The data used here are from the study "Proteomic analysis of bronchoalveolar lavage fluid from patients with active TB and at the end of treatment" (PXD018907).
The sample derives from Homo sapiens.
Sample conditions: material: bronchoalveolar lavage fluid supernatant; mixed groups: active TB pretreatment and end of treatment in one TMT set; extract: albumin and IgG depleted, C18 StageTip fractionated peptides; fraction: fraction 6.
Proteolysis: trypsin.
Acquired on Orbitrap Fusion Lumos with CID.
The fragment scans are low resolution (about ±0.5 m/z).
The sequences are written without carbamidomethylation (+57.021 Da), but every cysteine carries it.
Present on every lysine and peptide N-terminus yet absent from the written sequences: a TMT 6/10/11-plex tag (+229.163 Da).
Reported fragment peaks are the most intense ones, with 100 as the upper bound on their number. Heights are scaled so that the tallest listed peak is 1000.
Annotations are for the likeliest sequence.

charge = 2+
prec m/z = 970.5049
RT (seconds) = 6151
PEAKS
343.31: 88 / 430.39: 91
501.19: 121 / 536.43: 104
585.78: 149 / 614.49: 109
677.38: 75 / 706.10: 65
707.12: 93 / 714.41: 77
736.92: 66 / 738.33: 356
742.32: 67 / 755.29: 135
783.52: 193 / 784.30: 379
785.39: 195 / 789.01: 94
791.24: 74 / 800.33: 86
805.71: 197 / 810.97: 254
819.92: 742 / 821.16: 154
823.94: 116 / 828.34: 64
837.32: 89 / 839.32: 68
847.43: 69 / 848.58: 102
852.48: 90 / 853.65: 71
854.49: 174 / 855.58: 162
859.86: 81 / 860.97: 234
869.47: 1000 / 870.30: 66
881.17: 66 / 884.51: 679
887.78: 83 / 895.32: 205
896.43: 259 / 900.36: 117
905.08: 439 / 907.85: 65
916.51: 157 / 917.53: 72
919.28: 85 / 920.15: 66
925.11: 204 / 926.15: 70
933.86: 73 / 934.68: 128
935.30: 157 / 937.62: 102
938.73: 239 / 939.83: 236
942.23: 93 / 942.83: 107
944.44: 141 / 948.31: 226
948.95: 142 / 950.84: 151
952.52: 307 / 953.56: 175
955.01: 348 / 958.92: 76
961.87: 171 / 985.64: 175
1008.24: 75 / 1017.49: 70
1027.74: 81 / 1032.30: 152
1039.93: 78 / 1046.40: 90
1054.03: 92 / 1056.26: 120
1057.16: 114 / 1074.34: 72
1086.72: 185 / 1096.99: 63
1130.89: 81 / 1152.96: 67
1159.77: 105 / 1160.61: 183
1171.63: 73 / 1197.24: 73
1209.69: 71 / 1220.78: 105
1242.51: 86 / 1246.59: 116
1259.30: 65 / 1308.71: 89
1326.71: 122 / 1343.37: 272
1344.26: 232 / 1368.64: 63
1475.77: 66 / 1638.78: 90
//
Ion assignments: y(7) (854.49), y(8) +T (955.01), y(9) +T (1056.26), y(12) +GNV (1326.71), b(1) +L (343.31), b(2) +S (430.39), b(3) +A (501.19), b(4) +L (614.49), b(7) +GNV (884.51), b(8) +T (985.64), b(9) +T (1086.72), b(10) +C (1246.59), b(12) +ND (1475.77), b(13) +Y (1638.78), y(6)-17 (677.38), y(7)-17 (837.32)
Top hit: LSALGNVTTCNDYVAL
Confidence in the match: 99%
Modified residues: only the fixed ones
Formula: C81[13C]4H139N20[15N]O28S
Calculated mass: 1938.9924 Da
Mass error: +1.5 ppm
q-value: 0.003